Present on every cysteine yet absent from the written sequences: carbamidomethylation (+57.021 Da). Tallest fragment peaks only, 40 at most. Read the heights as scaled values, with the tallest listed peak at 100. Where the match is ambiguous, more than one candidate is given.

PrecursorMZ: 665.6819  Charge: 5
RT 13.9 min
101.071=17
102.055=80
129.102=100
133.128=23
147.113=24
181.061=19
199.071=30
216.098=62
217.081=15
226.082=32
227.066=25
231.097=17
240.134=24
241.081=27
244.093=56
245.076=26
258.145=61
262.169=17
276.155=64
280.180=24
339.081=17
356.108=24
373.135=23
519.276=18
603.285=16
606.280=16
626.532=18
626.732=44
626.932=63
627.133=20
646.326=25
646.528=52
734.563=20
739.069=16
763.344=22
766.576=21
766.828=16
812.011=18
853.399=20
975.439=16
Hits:
1. NEEEDQKEDEEDQNEEKGEAGKEDKDEK with an M+1 precursor, high, 85%
Calculated monoisotopic mass: 3322.3717 Da | Source protein: High mobility group nucleosome-binding domain-containing protein 5 (HMGN5, P82970) | Position in protein: 125-152 | Species: Homo sapiens
Matched peaks: {"101.071": "imm(Q)", "102.055": "imm(E)", "129.102": "y1-H2O+", "147.113": "y1+", "216.098": "a2+", "226.082": "b2-H2O+", "227.066": "b2-NH3+", "244.093": "b2+", "258.145": "y2-H2O+", "276.155": "y2+", "356.108": "b3-NH3+", "373.135": "b3+", "519.276": "y4+", "603.285": "y11++", "763.344": "y6+", "853.399": "y15++"}

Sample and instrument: In terms of species, the sample is from Homo sapiens. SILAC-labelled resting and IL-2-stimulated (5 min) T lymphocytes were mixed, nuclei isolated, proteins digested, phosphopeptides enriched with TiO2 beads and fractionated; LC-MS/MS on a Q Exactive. Recorded for this sample: material: T lymphocyte nuclei; extract: TiO2 phosphopeptide enrichment; silac mix: resting vs IL-2 stimulated 5 min. Proteolytic enzyme: trypsin. The peptide ions were fragmented by HCD.